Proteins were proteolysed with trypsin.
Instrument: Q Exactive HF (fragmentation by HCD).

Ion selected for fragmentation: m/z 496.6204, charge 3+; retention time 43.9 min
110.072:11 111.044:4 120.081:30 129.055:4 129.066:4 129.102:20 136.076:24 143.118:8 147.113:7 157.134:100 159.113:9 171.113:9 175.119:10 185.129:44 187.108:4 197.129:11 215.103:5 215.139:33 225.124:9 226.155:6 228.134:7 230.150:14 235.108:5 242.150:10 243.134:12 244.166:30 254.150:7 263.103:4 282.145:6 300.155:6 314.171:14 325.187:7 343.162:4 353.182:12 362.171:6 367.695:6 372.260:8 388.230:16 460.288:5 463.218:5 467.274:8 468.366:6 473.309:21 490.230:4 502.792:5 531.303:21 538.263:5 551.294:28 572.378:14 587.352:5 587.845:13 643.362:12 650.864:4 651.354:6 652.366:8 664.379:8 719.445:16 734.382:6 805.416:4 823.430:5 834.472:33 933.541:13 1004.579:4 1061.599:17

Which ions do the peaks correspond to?
147.113 [y1+] | 244.166 [y2+] | 372.260 [y3+] | 473.309 [y4+] | 572.378 [y5+] | 719.445 [y6+] | 834.472 [y7+] | 933.541 [y8+] | 467.274 [y8++] | 1004.579 [y9+] | 502.792 [y9++] | 1061.599 [y10+] | 531.303 [y10++] | 587.845 [y11++] | 652.366 [y12++] | 185.129 [b2+] | 314.171 [b3+] | 129.102 [y1-H2O+] | 226.155 [y2-H2O+] | 643.362 [y12-H2O++] | 157.134 [a2+] | 129.066 [internal-GA] | 143.118 [internal-LG-CO] | 171.113 [internal-LG] | 187.108 [internal-VD-CO] | 215.103 [internal-VD] | 215.139 [internal-LE-CO] | 225.124 [internal-LE-H2O] | 228.134 [internal-GAV] | 230.150 [internal-TK] | 235.108 [internal-DF-CO] | 242.150 [internal-LGA] | 243.134 [internal-LE] | 263.103 [internal-DF] | 282.145 [internal-ELG-H2O] | 300.155 [internal-ELG] | 343.162 [internal-GAVD] | 362.171 [internal-VDF] | 463.218 [internal-DFVT] | 120.081 [immonium F]

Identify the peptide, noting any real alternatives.
ALELGAVDFVTKPK 99%

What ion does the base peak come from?
The ion a2+ accounts for m/z 157.134: the first 2 residues (AL), charge 1+, minus CO.

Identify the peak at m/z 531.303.
Ion y10++ is the peak at m/z 531.303: the last 10 residues (GAVDFVTKPK), charge 2+.

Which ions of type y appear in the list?
y1, y2, y3, y4, y5, y6, y7, y8, y9, y10, y11 and y12.